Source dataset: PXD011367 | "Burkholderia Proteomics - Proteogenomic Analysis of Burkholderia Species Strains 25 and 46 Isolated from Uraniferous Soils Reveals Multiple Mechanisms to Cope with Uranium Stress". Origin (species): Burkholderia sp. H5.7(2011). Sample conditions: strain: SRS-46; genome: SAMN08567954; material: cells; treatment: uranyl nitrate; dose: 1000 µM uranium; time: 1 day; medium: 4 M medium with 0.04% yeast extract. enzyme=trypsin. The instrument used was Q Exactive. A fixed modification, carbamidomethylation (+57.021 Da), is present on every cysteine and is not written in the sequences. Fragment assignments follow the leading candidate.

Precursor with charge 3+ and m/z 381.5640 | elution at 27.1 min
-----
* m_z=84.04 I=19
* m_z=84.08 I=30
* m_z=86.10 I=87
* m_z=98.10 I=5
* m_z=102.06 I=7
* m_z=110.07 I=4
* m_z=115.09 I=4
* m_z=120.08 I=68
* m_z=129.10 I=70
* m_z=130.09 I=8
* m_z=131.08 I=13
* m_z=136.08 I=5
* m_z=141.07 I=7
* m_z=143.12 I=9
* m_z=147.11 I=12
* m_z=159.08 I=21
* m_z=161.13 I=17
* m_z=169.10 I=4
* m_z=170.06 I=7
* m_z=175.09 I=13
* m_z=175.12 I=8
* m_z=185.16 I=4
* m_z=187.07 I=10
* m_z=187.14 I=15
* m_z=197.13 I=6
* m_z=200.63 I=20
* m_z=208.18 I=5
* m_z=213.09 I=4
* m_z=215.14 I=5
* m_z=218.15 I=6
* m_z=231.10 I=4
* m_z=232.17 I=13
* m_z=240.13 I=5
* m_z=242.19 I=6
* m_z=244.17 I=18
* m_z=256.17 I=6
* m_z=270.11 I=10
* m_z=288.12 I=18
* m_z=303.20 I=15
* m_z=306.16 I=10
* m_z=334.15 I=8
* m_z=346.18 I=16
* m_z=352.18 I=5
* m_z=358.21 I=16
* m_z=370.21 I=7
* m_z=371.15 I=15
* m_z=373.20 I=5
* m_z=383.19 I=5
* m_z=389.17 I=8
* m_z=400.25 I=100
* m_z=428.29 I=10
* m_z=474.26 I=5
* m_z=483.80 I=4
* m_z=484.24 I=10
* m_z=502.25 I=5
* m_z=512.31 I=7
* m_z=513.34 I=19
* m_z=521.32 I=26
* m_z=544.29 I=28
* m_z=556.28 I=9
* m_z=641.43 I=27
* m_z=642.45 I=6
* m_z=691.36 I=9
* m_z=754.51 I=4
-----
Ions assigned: none
ID: no confident match
Measured neutral mass: 1141.670 Da